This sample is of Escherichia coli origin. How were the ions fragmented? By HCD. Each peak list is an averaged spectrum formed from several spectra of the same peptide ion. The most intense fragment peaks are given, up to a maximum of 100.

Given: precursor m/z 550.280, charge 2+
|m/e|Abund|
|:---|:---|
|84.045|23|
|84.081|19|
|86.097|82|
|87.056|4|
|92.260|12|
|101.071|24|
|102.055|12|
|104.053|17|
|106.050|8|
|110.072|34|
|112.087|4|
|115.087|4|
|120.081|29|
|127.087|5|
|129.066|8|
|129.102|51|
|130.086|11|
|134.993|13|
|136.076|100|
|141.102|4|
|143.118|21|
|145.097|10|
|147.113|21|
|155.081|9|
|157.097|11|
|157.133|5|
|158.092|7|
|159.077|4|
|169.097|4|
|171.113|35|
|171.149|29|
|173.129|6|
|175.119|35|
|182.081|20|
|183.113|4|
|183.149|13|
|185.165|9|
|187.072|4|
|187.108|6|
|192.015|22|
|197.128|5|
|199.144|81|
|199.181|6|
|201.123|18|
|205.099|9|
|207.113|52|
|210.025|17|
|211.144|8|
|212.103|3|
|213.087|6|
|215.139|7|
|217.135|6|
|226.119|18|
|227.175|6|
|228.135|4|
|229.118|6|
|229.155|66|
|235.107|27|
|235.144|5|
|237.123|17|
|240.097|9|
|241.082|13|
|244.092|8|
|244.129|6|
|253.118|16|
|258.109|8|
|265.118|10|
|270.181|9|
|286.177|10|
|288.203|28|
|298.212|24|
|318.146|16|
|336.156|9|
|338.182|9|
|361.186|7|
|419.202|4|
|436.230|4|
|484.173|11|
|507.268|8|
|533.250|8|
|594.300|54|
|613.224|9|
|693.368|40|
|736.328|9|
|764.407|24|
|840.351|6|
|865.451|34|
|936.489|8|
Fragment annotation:
| m/z | ion |
|---|---|
| 175.119 | y1 +R |
| 436.230 | y3 +NF |
| 507.268 | y4 +A |
| 594.300 | y5 +S |
| 693.368 | y6 +V |
| 764.407 | y7 +A |
| 865.451 | y8 +T |
| 936.489 | y9 +A |
| 235.107 | b2 +YA |
| 336.156 | b3 +T |
| 158.092 | y1-NH3 |
| 419.202 | y3-NH3 |
| 338.182 | y6-H2O++ |
| 318.146 | b3-H2O |
| 207.113 | a2 |
| 226.119 | internal ATA-H2O |
| 244.129 | internal ATA |
| 87.056 | immonium N |
| 112.087 | immonium R-NH3 |
| 120.081 | immonium F |
| 136.076 | immonium Y |
Candidate peptides:
- YATAVSANFR [very strong, 99%]
Elemental formula: C49H74N14O15 | Theoretical neutral mass: 1098.5458 Da | Protein: Succinate dehydrogenase flavoprotein subunit (sdhA, P0AC41) | Position in protein: 524-533 | Order not shown by the fragments: N8-F9